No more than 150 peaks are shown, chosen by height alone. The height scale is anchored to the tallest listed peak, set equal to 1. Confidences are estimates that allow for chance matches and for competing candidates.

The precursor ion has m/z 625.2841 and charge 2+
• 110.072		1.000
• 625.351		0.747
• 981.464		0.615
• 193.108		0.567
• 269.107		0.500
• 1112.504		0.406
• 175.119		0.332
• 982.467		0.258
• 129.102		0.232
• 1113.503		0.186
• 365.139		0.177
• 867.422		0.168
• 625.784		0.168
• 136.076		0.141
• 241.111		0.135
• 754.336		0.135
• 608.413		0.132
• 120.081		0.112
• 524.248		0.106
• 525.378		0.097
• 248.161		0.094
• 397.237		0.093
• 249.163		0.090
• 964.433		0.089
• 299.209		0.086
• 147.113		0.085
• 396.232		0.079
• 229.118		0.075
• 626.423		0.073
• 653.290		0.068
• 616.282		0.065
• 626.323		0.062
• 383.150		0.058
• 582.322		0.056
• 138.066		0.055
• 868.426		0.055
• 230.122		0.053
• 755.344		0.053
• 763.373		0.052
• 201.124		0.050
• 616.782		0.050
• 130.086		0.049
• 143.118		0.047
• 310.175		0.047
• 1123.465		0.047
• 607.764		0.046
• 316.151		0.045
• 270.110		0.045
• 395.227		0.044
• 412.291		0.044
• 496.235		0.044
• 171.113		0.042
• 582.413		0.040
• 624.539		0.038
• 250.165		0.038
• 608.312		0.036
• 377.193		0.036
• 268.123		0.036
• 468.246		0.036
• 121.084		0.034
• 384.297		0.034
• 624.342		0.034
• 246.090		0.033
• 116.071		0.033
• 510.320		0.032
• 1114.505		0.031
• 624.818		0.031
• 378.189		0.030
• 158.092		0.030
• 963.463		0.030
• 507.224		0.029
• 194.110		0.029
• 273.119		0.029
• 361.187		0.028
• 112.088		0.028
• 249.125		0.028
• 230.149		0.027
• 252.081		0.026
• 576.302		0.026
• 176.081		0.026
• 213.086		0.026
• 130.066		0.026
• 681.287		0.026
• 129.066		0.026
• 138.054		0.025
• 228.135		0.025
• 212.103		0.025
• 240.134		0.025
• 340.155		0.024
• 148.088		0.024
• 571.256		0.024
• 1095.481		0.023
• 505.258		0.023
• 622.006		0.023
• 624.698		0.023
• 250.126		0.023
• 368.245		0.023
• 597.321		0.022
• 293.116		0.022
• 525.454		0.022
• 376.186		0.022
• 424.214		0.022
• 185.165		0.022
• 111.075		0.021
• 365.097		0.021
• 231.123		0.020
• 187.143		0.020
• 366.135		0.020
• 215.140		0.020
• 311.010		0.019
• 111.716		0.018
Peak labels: y1 (175.119); y3 (361.187); y4 (524.248); y5 (653.290); y6 (754.336); y7 (867.422); y8 (981.464); y9 (1112.504); b2 (269.107); b3 (383.150); b4 (496.235); y1-NH3 (158.092); y2-NH3 (273.119); y4-NH3 (507.224); y8-H2O (963.463); y8-NH3 (964.433); y9-NH3 (1095.481); b3-H2O (365.139); a2 (241.111); precursor-H2O(2+) (616.282); int. LT-CO (187.143); int. LT (215.140); int. NL (228.135); int. MN (246.090); int. EY (293.116); imm H (110.072); imm R-NH3 (112.088); imm Y (136.076); imm H M+1 (111.075); b2 M+1 (270.110); precursor-H2O(2+) M+1 (616.782); y6 M+1 (755.344); y7 M+1 (868.426); y8 M+1 (982.467); y9 M+1 (1113.503); y9 M+2 (1114.505)
Candidate: HMNLTEYADR (99%)
Formula: C52H80N16O18S; Calculated monoisotopic mass: 1248.5557 Da; Mass error: -1.7 ppm; Share of listed intensity explained: 52%

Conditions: Proteolytic enzyme: trypsin. The measurements used Q Exactive as the mass spectrometer and HCD for fragmentation.